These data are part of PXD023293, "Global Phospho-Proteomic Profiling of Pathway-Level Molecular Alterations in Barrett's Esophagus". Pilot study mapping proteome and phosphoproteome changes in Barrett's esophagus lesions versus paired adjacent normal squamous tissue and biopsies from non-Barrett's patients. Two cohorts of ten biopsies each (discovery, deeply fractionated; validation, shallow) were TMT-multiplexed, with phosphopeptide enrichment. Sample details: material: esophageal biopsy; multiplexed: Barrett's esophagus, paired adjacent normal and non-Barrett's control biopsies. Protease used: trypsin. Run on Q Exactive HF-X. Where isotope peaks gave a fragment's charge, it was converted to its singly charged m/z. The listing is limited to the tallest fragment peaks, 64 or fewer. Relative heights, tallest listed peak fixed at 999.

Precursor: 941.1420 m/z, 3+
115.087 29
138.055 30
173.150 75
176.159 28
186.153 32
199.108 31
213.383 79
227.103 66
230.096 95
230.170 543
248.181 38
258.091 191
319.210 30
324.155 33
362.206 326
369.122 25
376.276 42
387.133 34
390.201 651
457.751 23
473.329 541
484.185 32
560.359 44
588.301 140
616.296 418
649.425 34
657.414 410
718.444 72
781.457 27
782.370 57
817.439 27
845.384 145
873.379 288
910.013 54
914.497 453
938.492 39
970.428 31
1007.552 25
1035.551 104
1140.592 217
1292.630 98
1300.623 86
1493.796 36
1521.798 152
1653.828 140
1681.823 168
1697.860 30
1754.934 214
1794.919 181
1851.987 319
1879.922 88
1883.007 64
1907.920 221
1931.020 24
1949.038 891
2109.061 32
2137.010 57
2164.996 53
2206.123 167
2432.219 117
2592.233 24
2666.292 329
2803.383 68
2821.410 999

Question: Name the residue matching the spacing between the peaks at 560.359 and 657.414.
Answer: The interval measures 97.055 and matches proline (P), residue mass 97.053.

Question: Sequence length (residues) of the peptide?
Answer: 18 amino acid residues.

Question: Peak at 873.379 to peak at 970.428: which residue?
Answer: Between the peaks lies a gap of 97.049, matching proline (P), for which the residue mass is 97.053.

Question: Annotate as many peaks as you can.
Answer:
* 376.276 = y1
* 473.329 = y2
* 560.359 = y3
* 657.414 = y4
* 817.439 = y5
* 914.497 = y6
* 457.751 = y6++
* 1140.592 = y8
* 1300.623 = y9
* 1754.934 = y11
* 1851.987 = y12
* 1949.038 = y13
* 2109.061 = y14
* 2206.123 = y15
* 2432.219 = y17
* 390.201 = b1
* 616.296 = b3
* 873.379 = b5
* 970.428 = b6
* 1521.798 = b9
* 1681.823 = b10
* 1907.920 = b12
* 2164.996 = b14
* 1931.020 = y13-H2O
* 362.206 = a1
* 588.301 = a3
* 845.384 = a5
* 1493.796 = a9
* 1653.828 = a10
* 1879.922 = a12
* 2137.010 = a14
* 2821.410 = prec
* 199.108 = int(PE-CO)
* 227.103 = int(PE)
* 230.096 = int(PC[Carbamidomethyl]-CO)
* 258.091 = int(PC[Carbamidomethyl])
* 324.155 = int(PEP)
* 369.122 = int(EPC[Carbamidomethyl]-H2O)
* 387.133 = int(EPC[Carbamidomethyl])
* 484.185 = int(PEPC[Carbamidomethyl])
* 649.425 = int(PPPK[TMT6plex])
* 938.492 = int(PPK[TMT6plex]C[Carbamidomethyl]PE)
* 230.170 = whole tag

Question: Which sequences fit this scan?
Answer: [TMT6plex]-C[Carbamidomethyl]PEPC[Carbamidomethyl]PPPK[TMT6plex]C[Carbamidomethyl]PEPC[Carbamidomethyl]PSPK[TMT6plex]
Posterior probability: 99%

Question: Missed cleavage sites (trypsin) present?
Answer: The number of missed sites is 1: after K9.